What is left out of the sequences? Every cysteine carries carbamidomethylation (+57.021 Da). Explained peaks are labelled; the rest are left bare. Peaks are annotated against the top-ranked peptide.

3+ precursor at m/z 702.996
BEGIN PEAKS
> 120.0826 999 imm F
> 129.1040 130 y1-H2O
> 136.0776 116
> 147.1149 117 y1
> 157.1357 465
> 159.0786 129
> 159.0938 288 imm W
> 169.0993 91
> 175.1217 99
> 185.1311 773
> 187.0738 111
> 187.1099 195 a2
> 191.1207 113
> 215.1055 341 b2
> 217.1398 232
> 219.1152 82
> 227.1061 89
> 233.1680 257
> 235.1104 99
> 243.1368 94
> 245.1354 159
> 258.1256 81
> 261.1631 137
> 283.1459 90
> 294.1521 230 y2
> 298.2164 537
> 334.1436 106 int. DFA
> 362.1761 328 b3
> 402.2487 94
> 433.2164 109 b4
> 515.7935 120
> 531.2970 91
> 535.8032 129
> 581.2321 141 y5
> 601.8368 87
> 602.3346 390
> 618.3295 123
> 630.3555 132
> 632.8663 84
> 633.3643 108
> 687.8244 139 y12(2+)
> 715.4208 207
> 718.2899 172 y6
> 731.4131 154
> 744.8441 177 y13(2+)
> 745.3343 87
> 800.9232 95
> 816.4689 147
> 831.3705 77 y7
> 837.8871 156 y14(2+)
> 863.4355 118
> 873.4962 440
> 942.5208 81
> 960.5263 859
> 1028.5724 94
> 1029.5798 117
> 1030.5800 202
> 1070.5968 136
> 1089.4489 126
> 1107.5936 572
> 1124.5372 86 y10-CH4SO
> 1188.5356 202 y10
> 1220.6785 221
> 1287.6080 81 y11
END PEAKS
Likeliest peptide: VDFAWNSVVEEIHGDDM(ox)K
How sure: 0.99
Modifications: oxidation on M17 | Matched intensity: 32% | Backbone bonds with an ion: 12 of 17 | Source protein: Thioredoxin reductase (trxB, A0AAW9K8Y7) | Species: Carnobacterium maltaromaticum | Order not fixed by the main ion series: V1-D2, V9-E11, G14-D16
Probable second peptide in the scan: AILFSGTIAENLR/2 at m/z 702.91, with y1 175.1217, b2 185.1311, b3 298.2164, y3 402.2487, y4 531.2970, y5 602.3346, y6 715.4208, y7 816.4689, y8 873.4962, y9 960.5263, y10 1107.5936, y11 1220.6785

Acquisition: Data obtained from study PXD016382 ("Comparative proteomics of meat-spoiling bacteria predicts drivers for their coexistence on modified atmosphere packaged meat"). Experimental condition: material: bacterial cells; medium: meat simulation medium; time: exponential growth phase. Enzyme used for proteolysis: trypsin. Setup: Q Exactive HF-X, HCD.